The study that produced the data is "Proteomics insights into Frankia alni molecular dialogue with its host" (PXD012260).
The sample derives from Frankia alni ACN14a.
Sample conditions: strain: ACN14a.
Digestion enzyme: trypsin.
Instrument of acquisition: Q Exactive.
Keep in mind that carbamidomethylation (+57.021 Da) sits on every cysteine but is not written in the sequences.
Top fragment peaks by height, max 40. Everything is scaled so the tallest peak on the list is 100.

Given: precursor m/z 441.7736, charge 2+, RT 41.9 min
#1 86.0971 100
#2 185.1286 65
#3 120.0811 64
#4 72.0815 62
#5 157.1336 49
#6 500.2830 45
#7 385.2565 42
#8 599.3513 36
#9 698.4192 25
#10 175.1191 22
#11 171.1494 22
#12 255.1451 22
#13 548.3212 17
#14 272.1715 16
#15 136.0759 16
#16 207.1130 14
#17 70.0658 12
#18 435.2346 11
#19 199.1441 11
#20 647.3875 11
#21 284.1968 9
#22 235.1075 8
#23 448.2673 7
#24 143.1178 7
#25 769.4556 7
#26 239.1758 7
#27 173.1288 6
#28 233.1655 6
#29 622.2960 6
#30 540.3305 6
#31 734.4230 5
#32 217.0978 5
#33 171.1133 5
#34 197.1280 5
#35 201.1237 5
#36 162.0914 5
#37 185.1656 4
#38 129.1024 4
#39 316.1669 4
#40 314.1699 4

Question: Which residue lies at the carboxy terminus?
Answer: Arginine (R).

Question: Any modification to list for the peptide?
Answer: No, nothing to report.

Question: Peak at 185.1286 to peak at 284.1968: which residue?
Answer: A residue mass of 99.0684, that of valine (V), matches the observed gap of 99.0682.

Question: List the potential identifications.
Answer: LAVVDLPR (near certain, 99%)

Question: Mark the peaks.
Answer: 175.1191 is y1 | 272.1715 is y2 | 385.2565 is y3 | 500.2830 is y4 | 599.3513 is y5 | 698.4192 is y6 | 769.4556 is y7 | 185.1286 is b2 | 284.1968 is b3 | 255.1451 is y2-NH3 | 157.1336 is a2 | 143.1178 is internal AV-CO | 171.1133 is internal AV | 171.1494 is internal VV-CO | 199.1441 is internal VV | 314.1699 is internal VVD | 70.0658 is immonium P | 72.0815 is immonium V | 86.0971 is immonium L/I

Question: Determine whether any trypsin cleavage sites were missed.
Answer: Missed sites: 0.

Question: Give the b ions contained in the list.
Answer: b2 and b3.

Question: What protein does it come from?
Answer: DNA 3'-5' helicase (FRAAL1185, Q0RRH2), residues 268 to 275.